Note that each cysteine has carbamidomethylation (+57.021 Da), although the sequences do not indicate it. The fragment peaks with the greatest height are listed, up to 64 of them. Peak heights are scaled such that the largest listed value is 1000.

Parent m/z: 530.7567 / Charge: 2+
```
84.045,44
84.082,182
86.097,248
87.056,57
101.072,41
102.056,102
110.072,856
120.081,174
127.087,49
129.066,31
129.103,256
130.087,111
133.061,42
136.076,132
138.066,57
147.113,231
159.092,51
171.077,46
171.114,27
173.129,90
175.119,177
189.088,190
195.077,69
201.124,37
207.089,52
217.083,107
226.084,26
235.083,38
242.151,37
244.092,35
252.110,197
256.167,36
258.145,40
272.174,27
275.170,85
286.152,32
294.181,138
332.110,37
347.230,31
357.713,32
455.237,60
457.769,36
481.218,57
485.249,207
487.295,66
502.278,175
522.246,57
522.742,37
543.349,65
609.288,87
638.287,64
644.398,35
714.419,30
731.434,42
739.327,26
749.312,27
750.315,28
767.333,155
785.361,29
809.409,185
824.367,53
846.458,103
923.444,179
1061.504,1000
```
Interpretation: HNSLGEEFK, confident
Elemental formula: C46H69N13O16 | Matched intensity: 49% | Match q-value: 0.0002 | Order not shown by the fragments: S3-L4, G5-E6
Annotation:
84.05 imm E-H2O
84.08 imm K-NH3
86.10 imm L/I
87.06 imm N
102.06 imm E
110.07 imm H
120.08 imm F
129.10 y1-H2O
130.09 y1-NH3
147.11 y1
235.08 b2-NH3
252.11 b2
258.15 internal-SLG
294.18 y2
522.25 parent-NH3 2+
609.29 y5
638.29 b6
749.31 b7-H2O
750.32 b7-NH3
767.33 b7
809.41 y7
923.44 y8

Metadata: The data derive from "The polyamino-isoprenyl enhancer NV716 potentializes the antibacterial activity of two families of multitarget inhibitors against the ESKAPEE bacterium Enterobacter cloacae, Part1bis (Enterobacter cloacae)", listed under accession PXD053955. Source organism: Enterobacter cloacae. Experimental condition: strain: ATCC 23355; material: cell lysate; extract: streptavidin enrichment of click-labelled proteins. The peptides result from digestion with trypsin. Instrument used: Q Exactive Plus. The peak lists were processed by MaxQuant, which moves fragments of known charge to their 1+ m/z.